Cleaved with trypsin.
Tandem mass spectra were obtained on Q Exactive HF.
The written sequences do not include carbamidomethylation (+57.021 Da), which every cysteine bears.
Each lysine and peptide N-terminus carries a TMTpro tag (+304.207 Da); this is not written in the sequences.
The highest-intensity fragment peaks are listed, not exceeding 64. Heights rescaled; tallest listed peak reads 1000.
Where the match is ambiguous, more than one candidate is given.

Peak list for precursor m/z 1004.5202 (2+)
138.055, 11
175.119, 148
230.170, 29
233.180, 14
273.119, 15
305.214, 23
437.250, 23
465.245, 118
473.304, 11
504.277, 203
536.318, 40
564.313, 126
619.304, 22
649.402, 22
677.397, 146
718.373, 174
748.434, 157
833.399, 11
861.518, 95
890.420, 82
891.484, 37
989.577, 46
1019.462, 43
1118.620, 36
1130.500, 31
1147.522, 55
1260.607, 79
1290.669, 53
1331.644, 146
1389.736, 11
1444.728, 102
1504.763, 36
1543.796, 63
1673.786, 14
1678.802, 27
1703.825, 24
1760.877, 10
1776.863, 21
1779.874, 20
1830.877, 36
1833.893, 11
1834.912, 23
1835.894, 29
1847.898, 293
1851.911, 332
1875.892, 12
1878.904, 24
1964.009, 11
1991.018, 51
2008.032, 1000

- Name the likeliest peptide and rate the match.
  {"CVIALQEGDVDTLDR": "secure, 99%"}

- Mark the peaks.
  175.119: y1
273.119: y2-NH3
305.214: cleaved tag
437.250: a1
465.245: b1
504.277: y4
536.318: a2
564.313: b2
619.304: y5
649.402: a3
677.397: b3
718.373: y6
748.434: b4
833.399: y7
861.518: b5
890.420: y8
989.577: b6
1019.462: y9
1118.620: b7
1130.500: y10-NH3
1147.522: y10
1260.607: y11
1290.669: b9
1331.644: y12
1389.736: b10
1444.728: y13
1504.763: b11
1543.796: y14
2008.032: prec